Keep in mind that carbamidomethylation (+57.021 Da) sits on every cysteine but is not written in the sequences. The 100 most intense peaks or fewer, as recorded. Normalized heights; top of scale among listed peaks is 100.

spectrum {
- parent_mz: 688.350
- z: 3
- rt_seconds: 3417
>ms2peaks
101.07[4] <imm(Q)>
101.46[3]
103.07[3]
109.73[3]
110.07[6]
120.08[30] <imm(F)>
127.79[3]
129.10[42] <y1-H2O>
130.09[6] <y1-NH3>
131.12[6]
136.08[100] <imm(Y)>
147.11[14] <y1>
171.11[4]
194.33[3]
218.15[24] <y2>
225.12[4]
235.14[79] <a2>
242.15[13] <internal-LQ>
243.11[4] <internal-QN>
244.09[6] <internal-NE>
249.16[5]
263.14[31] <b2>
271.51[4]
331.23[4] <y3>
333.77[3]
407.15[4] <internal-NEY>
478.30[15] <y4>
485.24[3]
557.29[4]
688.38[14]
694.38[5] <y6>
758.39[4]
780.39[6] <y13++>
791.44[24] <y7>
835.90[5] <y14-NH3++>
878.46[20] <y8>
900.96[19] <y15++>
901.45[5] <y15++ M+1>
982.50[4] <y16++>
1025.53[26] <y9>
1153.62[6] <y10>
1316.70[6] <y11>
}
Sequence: VYLQNEYKFSPTDFLAK
Posterior probability: 0.90
Next best: none
PTMs: none; Calculated monoisotopic mass: 2062.0411 Da; Matched intensity: 87%; Bonds covered: 13 of 16; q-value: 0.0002; Protein's organism: Homo sapiens; Precursor neutral mass: 2062.028 Da; Order taken from the database: L3-Q4, N5-E6, T12-D13

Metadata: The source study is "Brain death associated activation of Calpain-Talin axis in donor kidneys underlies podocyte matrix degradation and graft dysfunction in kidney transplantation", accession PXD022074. Origin (species): Homo sapiens. The sample: run type: fraction series; material: kidney cortex biopsy, pooled; fraction: gel slice 15. Proteolysis: trypsin. The mass spectrometer was Q Exactive HF.